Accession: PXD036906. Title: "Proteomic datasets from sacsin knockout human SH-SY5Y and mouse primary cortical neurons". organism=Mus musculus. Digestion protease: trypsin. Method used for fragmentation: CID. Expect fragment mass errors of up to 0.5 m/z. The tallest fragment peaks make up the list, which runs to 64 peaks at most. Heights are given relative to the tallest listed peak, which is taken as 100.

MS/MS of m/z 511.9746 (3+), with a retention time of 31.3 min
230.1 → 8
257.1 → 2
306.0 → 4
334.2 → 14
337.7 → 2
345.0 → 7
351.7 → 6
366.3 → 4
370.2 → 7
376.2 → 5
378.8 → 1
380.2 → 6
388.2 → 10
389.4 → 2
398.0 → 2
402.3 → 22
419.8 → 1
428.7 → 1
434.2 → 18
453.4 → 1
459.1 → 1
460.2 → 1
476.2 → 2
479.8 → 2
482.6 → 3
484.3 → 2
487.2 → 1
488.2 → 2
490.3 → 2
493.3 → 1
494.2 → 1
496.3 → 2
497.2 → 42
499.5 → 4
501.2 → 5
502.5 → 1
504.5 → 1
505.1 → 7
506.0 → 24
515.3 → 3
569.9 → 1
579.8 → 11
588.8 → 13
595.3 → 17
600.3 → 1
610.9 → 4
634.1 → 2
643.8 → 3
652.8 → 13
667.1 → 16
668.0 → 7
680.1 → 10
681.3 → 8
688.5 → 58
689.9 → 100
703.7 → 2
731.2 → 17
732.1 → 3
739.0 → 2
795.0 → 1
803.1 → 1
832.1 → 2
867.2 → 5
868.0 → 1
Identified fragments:
* 376.2 = y1 +K[TMT6plex]
* 505.1 = y2 +E
* 731.2 = y4 +PE
* 366.3 = y4²⁺
* 595.3 = y6²⁺ +K[TMT6plex]T
* 345.0 = b1 +[TMT6plex]-D
* 351.7 = b2²⁺ +K[TMT6plex]
* 402.3 = b3²⁺ +T
* 515.3 = b5²⁺ +PE
* 579.8 = b6²⁺ +E
* 732.1 = y4 isotope
Ranked matches:
1. [TMT6plex]-DK[TMT6plex]TPEEK[TMT6plex] 99%
Modified residues: a TMT 6/10/11-plex tag on the N-terminus, a TMT 6/10/11-plex tag on K2 and a TMT 6/10/11-plex tag on K7
Theoretical neutral mass: 1532.9019 Da
Error: +0.1 ppm
Protein match: Microtubule-associated protein 1A (Map1a, Q9QYR6)
Precursor neutral mass: 1532.902 Da